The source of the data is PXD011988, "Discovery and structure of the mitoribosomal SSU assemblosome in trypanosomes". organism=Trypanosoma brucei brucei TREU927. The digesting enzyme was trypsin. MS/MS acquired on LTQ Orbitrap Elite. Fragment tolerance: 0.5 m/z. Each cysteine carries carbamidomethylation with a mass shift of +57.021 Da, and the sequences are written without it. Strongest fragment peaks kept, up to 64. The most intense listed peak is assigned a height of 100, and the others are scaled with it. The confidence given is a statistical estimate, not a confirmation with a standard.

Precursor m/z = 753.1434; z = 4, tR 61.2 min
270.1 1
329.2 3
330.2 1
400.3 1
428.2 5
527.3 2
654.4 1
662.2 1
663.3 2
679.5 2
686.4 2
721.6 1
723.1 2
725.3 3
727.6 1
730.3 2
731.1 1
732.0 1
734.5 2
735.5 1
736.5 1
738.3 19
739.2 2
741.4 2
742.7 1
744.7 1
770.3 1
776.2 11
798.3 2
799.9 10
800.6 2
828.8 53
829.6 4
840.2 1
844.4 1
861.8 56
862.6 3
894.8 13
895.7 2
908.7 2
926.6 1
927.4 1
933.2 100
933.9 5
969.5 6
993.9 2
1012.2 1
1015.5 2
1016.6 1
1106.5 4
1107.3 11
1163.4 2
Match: NVDVVSALPEGLHSFPEVCFIGKPNVGK
Est. probability: 0.90
Competing matches: nothing close
Elemental formula: C136H213N35O40S; Theoretical neutral mass: 3008.5430 Da; Explained intensity: 77%; Bond coverage: 8 of 27; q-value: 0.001; Species: Trypanosoma brucei; Measured neutral mass: 3008.544 Da; Order not shown by the fragments: N1-V2, P9-L12, H13-K28
Ions assigned: [(329.2, "b3+"), (428.2, "b4+"), (527.3, "b5+"), (738.3, "y20+++"), (776.2, "y21+++"), (799.9, "y22+++"), (828.8, "y23+++"), (861.8, "y24+++"), (894.8, "y25+++"), (908.7, "y16++"), (933.2, "y26+++"), (1106.5, "y20++")]